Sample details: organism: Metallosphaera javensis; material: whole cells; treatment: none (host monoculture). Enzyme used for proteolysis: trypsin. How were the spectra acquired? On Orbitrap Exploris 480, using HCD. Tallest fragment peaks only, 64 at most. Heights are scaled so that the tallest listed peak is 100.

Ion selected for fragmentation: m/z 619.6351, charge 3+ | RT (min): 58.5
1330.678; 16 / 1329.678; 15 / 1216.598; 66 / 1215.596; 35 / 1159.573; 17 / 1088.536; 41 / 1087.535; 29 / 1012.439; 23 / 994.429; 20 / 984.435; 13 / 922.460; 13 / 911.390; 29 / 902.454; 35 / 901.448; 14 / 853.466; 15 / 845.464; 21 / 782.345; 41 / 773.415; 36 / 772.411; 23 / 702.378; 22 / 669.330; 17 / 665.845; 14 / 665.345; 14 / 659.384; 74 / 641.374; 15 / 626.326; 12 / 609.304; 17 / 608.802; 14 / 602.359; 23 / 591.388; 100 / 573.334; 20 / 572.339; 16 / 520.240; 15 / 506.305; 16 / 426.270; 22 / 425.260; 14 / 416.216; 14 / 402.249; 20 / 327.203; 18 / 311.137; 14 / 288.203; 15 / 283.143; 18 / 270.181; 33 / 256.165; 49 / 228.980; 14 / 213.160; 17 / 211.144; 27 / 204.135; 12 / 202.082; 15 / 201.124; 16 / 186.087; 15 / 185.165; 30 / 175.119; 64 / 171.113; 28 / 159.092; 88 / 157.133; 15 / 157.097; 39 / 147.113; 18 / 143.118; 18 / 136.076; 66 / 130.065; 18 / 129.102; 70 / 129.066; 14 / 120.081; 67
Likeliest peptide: TRFDFDETWGTVINR (99%)
Calculated mass: 1855.8853 Da; Precursor mass error: -1.0 ppm
Annotation: [(120.081, "Imm-F"), (159.092, "Imm-W"), (175.119, "y1"), (327.203, "internal VIN"), (402.249, "y3"), (602.359, "y5"), (641.374, "y6-H2O"), (659.384, "y6"), (669.330, "y11++"), (782.345, "b6"), (845.464, "y7"), (911.390, "b7"), (994.429, "b8-H2O"), (1012.439, "b8")]